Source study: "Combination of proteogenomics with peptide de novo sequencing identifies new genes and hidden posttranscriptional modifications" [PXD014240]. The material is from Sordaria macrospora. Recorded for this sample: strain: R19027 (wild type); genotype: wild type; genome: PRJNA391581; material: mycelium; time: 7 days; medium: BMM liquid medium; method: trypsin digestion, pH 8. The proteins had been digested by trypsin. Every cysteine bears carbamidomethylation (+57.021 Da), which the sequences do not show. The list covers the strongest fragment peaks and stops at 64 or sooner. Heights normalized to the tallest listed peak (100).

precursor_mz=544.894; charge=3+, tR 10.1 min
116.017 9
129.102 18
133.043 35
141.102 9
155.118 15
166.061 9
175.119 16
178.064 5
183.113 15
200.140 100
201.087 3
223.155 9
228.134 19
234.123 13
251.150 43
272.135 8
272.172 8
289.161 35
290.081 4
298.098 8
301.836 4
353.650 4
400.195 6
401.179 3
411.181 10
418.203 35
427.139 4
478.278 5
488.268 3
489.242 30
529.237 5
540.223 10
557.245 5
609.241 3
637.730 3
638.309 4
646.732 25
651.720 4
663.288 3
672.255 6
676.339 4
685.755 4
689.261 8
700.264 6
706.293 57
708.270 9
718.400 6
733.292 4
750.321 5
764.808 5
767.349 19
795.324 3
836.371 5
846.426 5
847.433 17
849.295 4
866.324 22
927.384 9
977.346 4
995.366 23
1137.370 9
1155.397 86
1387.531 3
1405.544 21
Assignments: 175.119 y1 +R | 289.161 y2 +N | 418.203 y3 +E | 489.242 y4 +A | 706.293 y6 +CG | 353.650 y6^2 | 866.324 y7 +C | 995.366 y8 +E | 1155.397 y9 +C | 646.732 y10^2 +H | 1405.544 y11 +L | 228.134 b2 +NI | 478.278 b4 +LH | 638.309 b5 +C | 767.349 b6 +E | 927.384 b7 +C | 272.135 y2-NH3 | 400.195 y3-H2O | 401.179 y3-NH3 | 529.237 y5-NH3 | 689.261 y6-NH3 | 849.295 y7-NH3 | 637.730 y10-H2O^2 | 1387.531 y11-H2O | 750.321 b6-NH3 | 200.140 a2 | 201.087 int AE | 223.155 int LH-CO | 251.150 int LH | 290.081 int CE | 298.098 int HC | 411.181 int LHC | 427.139 int HCE | 540.223 int LHCE | 133.043 Imm-C(cam)
Rank 1: NILHCECCGAENR
P(correct): 0.99
Calculated mass: 1631.6603 Da | Intensity explained: 76% | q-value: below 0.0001 | Taxon: Sordaria macrospora | Measured neutral mass: 1631.660 Da | Residues whose order the peaks leave open: N1-I2, C8-G9